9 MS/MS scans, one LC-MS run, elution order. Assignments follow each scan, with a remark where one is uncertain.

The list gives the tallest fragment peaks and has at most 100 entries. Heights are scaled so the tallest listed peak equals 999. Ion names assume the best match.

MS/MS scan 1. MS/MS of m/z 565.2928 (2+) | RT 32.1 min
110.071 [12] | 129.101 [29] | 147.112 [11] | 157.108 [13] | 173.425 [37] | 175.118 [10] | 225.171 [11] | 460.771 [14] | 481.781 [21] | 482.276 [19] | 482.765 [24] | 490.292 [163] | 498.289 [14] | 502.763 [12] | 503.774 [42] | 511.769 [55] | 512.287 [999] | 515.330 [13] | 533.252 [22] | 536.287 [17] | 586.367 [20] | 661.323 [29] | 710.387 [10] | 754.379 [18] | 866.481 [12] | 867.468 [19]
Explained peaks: no assignments
Sequence: no confident match
Precursor neutral mass: 1128.571 Da

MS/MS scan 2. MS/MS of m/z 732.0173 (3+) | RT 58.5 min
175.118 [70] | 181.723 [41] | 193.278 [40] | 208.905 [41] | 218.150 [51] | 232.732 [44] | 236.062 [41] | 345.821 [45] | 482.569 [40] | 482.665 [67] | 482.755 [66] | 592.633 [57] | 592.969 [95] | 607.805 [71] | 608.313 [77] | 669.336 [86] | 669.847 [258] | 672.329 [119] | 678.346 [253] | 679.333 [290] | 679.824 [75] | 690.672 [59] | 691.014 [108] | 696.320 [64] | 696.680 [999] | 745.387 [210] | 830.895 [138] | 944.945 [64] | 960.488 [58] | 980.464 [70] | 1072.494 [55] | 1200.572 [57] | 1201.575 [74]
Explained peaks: no assignments
Sequence: not identified
Precursor neutral mass: 2193.030 Da

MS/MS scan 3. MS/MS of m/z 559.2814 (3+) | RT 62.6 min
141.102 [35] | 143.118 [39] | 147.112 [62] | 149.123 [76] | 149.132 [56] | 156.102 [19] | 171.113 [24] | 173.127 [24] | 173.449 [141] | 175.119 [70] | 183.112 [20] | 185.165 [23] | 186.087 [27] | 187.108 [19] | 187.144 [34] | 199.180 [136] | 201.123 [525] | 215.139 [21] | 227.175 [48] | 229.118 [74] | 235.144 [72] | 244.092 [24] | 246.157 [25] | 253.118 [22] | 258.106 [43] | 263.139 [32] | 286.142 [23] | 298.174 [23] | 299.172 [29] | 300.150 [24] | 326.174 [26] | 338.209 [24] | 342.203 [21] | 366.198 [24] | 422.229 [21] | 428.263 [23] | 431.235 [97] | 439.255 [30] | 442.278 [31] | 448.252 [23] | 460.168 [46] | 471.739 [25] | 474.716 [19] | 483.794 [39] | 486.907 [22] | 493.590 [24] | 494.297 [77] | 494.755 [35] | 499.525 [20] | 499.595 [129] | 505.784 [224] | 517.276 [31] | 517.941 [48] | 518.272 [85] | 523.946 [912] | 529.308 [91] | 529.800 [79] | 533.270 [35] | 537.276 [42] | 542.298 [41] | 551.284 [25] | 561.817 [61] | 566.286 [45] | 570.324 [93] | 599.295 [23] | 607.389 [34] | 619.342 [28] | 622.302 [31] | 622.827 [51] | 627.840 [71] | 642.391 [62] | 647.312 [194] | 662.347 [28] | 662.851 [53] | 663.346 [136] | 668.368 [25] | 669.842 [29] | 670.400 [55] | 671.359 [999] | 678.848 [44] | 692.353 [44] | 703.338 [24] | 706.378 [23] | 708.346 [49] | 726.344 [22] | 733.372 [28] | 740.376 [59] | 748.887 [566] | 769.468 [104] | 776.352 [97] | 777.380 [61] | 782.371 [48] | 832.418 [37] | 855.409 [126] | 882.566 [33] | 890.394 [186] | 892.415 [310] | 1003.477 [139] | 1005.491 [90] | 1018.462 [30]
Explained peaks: 647.312 y6 | 890.394 y8 | 1003.477 y9 | 776.352 y7 | 431.235 y4 | 175.119 y1 | 622.827 y11^2 | 566.286 y10^2 | 246.157 y2
Sequence: [+42.0106]-M[+15.9949]LEIKINESENAAR - 0.90
PTMs: acetylation on the N-terminus and oxidation on M1 | Intensity explained: 11% | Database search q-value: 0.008 | Precursor neutral mass: 1674.822 Da
Probably co-isolated: ILDNPYAGQK, charge 2, m/z 559.80; its peaks: 147.112 y1 | 227.175 b2 | 342.203 b3 | 663.346 y6 | 892.415 y8 | 1005.491 y9

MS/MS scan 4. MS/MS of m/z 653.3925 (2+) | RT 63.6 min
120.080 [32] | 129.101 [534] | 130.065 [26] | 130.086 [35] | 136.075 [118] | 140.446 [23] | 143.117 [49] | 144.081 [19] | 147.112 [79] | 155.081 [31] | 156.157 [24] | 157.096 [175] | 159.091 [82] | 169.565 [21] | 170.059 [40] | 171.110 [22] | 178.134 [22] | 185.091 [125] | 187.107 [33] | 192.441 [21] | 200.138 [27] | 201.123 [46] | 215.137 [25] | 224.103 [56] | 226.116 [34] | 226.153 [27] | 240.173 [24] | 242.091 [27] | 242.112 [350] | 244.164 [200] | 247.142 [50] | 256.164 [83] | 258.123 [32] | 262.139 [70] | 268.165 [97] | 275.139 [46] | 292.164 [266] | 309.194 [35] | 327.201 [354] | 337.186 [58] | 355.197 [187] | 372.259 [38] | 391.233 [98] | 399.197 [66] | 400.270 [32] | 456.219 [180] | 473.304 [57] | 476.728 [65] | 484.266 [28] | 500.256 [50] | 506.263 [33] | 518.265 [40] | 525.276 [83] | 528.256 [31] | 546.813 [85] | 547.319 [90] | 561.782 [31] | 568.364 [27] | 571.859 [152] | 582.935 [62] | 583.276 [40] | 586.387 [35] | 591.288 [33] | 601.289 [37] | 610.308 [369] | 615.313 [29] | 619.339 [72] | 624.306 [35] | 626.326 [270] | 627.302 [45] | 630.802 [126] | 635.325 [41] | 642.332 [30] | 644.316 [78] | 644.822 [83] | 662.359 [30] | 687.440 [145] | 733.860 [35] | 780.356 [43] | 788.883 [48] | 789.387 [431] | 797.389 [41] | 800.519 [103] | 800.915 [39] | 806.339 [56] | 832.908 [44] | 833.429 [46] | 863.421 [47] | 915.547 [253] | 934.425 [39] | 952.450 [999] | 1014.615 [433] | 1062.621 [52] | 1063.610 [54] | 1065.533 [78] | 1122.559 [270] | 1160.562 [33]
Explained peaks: no assignments
Sequence: none found
Precursor neutral mass: 1304.770 Da
Some peaks fit a peptide that may have been co-isolated: SPGIYYGIGHDK, charge 2, m/z 653.83; its peaks: 147.112 y1 | 185.091 b2 | 242.112 b3 | 262.139 y2 | 355.197 b4 | 399.197 y3 | 456.219 y4 | 626.326 y6 | 789.387 y7 | 952.450 y8 | 1065.533 y9 | 1122.559 y10

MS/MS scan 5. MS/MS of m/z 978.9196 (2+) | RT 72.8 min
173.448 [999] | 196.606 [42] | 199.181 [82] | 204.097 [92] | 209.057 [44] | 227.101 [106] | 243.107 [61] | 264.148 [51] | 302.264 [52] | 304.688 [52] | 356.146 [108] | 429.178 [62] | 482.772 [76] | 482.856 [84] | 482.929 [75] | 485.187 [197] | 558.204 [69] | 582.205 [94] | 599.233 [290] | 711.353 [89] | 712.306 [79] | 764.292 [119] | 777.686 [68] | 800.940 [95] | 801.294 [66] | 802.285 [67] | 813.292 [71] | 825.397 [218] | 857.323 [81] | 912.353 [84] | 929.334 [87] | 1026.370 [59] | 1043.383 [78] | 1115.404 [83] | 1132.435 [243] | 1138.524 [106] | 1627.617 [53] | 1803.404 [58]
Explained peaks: 599.233 int. PEEEN | 1132.435 y10 | 825.397 b7 | 485.187 int. PEEE | 356.146 int. PEE | 1138.524 b10 | 204.097 y2 | 711.353 b6 | 1115.404 y10-17 | 199.181 a2 | 558.204 int. PSEED | 802.285 y7-17 | 801.294 y7-18
Sequence: ILPEEENPSEEDENQNA - 0.90
PTMs: none | Intensity explained: 39% | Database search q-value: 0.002 | Precursor neutral mass: 1955.825 Da

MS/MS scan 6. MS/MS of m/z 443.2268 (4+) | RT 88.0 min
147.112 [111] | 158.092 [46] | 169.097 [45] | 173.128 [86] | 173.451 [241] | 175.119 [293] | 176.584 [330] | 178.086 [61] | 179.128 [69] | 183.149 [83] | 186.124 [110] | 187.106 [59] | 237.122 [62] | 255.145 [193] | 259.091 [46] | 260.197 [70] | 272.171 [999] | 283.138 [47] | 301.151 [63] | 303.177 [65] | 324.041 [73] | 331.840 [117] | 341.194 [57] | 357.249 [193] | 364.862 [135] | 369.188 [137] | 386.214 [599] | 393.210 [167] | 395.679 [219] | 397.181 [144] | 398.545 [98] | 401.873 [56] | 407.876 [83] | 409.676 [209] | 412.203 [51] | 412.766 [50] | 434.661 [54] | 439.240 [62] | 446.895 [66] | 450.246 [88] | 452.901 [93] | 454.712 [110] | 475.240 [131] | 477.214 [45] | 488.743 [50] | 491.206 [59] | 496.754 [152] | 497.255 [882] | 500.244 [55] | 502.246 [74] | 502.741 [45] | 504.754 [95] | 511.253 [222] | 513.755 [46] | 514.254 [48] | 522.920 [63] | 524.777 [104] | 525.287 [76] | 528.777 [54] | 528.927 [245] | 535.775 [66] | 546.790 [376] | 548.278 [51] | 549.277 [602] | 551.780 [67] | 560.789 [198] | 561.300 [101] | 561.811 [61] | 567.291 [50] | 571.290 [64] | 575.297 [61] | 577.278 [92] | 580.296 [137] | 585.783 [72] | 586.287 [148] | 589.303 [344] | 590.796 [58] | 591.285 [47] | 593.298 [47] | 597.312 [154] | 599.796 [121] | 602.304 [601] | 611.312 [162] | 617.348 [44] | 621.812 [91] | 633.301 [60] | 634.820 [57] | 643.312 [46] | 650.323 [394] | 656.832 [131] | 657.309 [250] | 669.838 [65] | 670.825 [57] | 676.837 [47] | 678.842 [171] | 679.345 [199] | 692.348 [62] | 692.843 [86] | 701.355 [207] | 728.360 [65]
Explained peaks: no assignments
Sequence: no confident match
Precursor neutral mass: 1768.878 Da

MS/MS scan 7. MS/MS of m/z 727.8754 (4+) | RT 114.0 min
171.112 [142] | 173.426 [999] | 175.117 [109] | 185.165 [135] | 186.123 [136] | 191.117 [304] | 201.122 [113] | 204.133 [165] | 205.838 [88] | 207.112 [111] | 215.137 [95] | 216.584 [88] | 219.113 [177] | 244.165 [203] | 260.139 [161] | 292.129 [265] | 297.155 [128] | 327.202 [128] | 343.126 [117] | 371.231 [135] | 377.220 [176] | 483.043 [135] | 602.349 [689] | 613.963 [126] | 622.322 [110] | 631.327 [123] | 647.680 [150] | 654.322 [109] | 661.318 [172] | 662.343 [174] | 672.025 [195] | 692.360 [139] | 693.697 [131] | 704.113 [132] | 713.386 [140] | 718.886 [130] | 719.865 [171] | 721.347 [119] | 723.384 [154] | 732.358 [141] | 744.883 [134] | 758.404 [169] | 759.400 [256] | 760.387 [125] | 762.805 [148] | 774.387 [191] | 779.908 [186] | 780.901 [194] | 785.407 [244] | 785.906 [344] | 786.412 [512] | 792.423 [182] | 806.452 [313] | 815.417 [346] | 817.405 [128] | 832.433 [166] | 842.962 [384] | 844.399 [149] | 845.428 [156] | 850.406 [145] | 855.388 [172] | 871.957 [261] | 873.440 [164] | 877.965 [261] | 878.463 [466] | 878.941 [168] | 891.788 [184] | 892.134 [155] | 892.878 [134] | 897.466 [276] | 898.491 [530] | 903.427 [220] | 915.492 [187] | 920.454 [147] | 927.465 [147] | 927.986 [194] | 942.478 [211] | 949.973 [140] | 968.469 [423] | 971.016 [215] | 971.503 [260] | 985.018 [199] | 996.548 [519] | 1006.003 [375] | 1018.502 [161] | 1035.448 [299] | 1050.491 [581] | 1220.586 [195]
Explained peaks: 602.349 y6 | 898.491 y9 | 968.469 b8 | 1006.003 b17^2 | 815.417 y15^2 | 191.117 a2 | 897.466 y24^3 | 871.957 y16^2 | 971.016 y18^2 | 779.908 y14^2 | 219.113 b2 | 855.388 b7 | 204.133 y2 | 723.384 p-18^4 | 647.680 y18^3 | 713.386 y7-17 | 186.123 y2-18 | 371.231 int. KEL | 297.155 int. QPA | 631.327 b11-18^2
Sequence: FADTYKELPTLAFTHFQPAQPTTVGK - 0.90
PTMs: none | Intensity explained: 27% | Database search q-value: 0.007 | Precursor neutral mass: 2907.472 Da

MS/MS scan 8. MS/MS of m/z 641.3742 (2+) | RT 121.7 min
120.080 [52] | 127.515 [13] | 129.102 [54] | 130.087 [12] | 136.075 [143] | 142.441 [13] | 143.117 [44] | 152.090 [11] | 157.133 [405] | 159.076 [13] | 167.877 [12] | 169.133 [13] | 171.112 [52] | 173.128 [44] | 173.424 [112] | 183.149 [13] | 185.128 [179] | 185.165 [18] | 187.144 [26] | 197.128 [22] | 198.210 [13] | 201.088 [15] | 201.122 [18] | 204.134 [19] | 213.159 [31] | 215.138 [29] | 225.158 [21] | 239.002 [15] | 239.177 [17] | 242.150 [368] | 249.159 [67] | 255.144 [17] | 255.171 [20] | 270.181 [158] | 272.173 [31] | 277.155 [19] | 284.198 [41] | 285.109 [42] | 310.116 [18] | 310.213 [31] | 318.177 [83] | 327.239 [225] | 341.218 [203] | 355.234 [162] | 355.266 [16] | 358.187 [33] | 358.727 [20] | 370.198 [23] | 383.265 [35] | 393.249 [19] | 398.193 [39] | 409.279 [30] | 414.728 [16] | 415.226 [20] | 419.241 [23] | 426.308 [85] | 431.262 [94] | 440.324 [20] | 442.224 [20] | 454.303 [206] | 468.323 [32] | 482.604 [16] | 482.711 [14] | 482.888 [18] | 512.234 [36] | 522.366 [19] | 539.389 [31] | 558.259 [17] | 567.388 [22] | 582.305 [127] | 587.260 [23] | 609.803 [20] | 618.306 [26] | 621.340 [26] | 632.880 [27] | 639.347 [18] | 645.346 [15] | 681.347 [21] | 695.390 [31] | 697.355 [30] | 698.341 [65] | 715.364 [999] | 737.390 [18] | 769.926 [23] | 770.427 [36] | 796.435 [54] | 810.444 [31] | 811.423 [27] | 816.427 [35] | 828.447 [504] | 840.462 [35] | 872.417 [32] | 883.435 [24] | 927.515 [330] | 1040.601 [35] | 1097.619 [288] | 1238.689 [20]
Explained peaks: no assignments
Sequence: unassigned
Precursor neutral mass: 1280.734 Da

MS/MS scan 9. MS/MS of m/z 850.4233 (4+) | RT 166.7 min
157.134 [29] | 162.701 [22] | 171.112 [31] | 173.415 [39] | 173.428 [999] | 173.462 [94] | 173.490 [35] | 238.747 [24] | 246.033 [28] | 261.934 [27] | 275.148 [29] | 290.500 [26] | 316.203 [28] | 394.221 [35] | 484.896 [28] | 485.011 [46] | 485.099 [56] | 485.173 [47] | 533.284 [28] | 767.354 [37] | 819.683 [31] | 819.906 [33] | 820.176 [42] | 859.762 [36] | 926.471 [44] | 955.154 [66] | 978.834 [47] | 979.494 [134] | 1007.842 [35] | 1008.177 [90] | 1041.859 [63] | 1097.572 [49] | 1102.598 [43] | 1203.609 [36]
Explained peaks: no assignments
Sequence: no reliable match
Precursor neutral mass: 3397.664 Da

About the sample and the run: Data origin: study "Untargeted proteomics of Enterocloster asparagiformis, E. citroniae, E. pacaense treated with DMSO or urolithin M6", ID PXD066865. Study of urolithin metabolism by gut Enterocloster species. Cultures of E. asparagiformis, E. citroniae and E. pacaense were treated with urolithin M6 or DMSO vehicle, and untargeted proteomics was used to find proteins induced by the urolithin, leading to a 10-hydroxy urolithin dehydroxylase operon (uxd). Anaerobic cultures treated 4 h with 50 µM urolithin M6 or DMSO; cells pelleted, PBS-washed, sonicated in Tris/NaCl lysis buffer with protease inhibitors; soluble proteins analysed by untargeted LC-MS/MS on an Orbitrap Fusion. Experimental condition: material: cell lysate; treatment: vehicle (DMSO); time: 4 h. Proteolysis: trypsin. Measured on Orbitrap Fusion.